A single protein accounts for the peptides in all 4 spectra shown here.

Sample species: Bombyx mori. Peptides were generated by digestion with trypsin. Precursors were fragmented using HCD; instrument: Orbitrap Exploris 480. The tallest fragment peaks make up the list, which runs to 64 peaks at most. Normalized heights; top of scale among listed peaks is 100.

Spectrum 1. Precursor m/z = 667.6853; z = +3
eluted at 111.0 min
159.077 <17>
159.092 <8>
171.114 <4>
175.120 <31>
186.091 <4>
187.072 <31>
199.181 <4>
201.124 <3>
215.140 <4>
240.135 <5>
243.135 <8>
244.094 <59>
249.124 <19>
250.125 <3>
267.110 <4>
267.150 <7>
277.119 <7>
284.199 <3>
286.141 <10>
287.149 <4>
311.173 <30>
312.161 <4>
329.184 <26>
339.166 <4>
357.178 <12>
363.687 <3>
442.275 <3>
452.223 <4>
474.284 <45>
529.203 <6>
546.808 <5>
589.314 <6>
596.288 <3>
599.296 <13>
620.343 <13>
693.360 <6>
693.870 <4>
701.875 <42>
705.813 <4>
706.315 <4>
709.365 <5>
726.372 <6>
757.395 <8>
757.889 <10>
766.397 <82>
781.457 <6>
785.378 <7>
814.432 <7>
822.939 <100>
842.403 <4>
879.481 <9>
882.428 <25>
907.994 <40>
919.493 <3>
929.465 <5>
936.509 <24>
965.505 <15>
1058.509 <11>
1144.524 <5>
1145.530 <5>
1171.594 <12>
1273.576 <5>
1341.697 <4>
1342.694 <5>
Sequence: ADGLLEYFRPLHDWLR
Estimated confidence: 99%
Fragment assignments: y12^2 822.939 | y11^2 766.397 | b3 244.094 | y3 474.284 | y10^2 701.875 | y14^2 907.994 | y1 175.120 | b2 187.072 | a4 329.184 | y7 936.509 | a2 159.077 | y15^2 965.505 | y9^2 620.343 | b4 357.178 | internal DGL 286.141 | y11-17^2 757.889 | y13^2 879.481 | W immonium 159.092 | internal LE 243.135 | y11-18^2 757.395 | y12-17^2 814.432 | y10-17^2 693.360 | y5 726.372 | y4 589.314 | y8^2 546.808 | internal LE-28 215.140 | internal GL 171.114 | b4-18 339.166 | y5^2 363.687 | internal EYFR 596.288 | internal GLL 284.199

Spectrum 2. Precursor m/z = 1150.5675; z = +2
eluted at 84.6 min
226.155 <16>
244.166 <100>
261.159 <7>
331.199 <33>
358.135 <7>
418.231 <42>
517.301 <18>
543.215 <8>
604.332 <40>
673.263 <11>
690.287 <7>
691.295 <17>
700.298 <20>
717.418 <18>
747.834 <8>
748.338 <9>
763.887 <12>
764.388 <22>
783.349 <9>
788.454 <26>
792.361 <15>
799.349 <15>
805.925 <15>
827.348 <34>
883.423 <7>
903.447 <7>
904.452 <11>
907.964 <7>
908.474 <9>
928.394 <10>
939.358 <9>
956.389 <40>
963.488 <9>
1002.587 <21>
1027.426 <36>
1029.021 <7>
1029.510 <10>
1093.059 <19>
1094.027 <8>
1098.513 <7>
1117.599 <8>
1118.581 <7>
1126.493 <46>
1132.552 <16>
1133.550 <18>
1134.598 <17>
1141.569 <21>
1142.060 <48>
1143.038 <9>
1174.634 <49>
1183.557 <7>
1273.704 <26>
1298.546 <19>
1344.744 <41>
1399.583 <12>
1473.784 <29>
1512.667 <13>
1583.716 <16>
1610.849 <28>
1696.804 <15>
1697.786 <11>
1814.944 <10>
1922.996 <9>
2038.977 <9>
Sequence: DGANQGFHEAVGDTIALSVSSPK
Estimated confidence: 99%
Fragment assignments: y2 244.166 | y12 1174.634 | prec-17^2 1142.060 | b11 1126.493 | y4 418.231 | y14 1344.744 | b9 956.389 | y6 604.332 | b10 1027.426 | b8 827.348 | y3 331.199 | y15 1473.784 | y16 1610.849 | y13 1273.704 | y8 788.454 | prec-18^2 1141.569 | y10 1002.587 | b14^2 700.298 | y22^2 1093.059 | b13 1298.546 | y5 517.301 | y7 717.418 | b14-18^2 691.295 | b16 1583.716 | y2-18 226.155 | a8 799.349 | b16^2 792.361 | y16^2 805.925 | b17 1696.804 | b15 1512.667 | b14 1399.583 | b7-17 673.263 | a9 928.394 | y18 1814.944 | y19-17^2 963.488 | y18^2 13C 908.474 | b9-17 939.358 | b15-18^2 13C 748.338 | b16-18^2 783.349 | b15-18^2 747.834 | b6 543.215 | b7 690.287 | y20^2 1029.021 | y18^2 907.964 | b4 358.135

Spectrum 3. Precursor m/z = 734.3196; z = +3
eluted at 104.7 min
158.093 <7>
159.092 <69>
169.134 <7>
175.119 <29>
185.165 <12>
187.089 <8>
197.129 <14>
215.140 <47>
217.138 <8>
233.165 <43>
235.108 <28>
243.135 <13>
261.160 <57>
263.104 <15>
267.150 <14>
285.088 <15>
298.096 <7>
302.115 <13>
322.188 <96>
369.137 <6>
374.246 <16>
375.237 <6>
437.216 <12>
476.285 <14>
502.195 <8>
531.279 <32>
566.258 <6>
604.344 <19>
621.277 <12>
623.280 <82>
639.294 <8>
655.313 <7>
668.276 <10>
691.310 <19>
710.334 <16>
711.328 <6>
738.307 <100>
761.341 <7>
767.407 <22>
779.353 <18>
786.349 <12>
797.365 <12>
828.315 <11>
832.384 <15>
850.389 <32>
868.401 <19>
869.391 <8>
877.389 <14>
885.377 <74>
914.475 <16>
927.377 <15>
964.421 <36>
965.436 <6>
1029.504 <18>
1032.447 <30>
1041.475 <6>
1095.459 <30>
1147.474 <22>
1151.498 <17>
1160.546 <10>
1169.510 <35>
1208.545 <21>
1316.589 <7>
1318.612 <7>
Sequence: EIVC[+57.0215]HASAWDFFDGEDFR
Estimated confidence: 99%
Fragment assignments: y6 738.307 | y2 322.188 | y5 623.280 | y7 885.377 | W immonium 159.092 | a2 215.140 | b10 1169.510 | b8-18 850.389 | y8 1032.447 | y1 175.119 | internal DF-28 235.108 | y9 1147.474 | b8 868.401 | b7-18 779.353 | b10-18 1151.498 | b6 710.334 | internal DF 263.104 | internal WD 302.115 | b2 243.135 | b7 797.365 | b5-18 621.277 | y3 437.216 | b5 639.294 | internal C[+57.0215]H 298.096 | b11 1316.589 | y1-17 158.093 | y4 566.258 | internal C[+57.0215]HA 369.137
Another precursor seems to contribute: LFLMSWC[+57.0215]PDTAK, 2+, precursor 734.85. Ions: b2 261.160 | b3 374.246 | y5 531.279 | y6 691.310 | y7 877.389 | y8 964.421 | y9 1095.459 | y10 1208.545

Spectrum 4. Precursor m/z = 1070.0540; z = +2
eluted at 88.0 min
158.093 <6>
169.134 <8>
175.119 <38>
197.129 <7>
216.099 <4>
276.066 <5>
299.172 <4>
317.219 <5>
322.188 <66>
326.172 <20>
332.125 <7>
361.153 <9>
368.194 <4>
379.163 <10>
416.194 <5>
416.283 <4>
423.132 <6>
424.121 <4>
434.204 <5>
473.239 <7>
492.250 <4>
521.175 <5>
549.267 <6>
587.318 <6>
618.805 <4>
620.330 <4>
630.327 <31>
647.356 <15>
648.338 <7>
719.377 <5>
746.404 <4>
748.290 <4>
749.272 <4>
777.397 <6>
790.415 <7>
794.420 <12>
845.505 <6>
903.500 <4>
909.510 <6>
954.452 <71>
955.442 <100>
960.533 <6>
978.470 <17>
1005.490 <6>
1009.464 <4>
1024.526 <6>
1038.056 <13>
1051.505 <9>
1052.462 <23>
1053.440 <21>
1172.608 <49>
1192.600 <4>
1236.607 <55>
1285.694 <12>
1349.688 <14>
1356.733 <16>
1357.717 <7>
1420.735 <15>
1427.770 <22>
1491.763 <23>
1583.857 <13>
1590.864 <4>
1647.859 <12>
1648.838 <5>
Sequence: YSQLGVAALPDDKFQALM[+15.9949]R
Estimated confidence: 99%
Fragment assignments: y10 1236.607 | y10-64 1172.608 | y1 175.119 | b6-18 630.327 | y13 1491.763 | y13-64 1427.770 | internal LPD 326.172 | y12-64 1356.733 | y12 1420.735 | y11 1349.688 | y15-64 1583.857 | prec-64^2 1038.056 | y15 1647.859 | y11-64 1285.694 | b3 379.163 | b3-18 361.153 | b8 790.415 | b6 648.338 | y7-64 845.505 | b5 549.267 | y8 1024.526 | y1-17 158.093 | y7 909.510 | y8-64 960.533 | b7 719.377 | y10^2 618.805 | b9 903.500 | internal QLG 299.172 | b4 492.250

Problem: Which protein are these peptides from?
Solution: Angiotensin-converting enzyme (BmAcer, Q9NDS8).

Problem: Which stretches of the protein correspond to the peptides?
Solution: YSQLGVAALPDDKFQALMR (111-129), EIVCHASAWDFFDGEDFR (343-360), DGANQGFHEAVGDTIALSVSSPK (397-419), ADGLLEYFRPLHDWLR (589-604).

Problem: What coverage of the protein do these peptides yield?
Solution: Covered: 76 of 648 residues = 12%.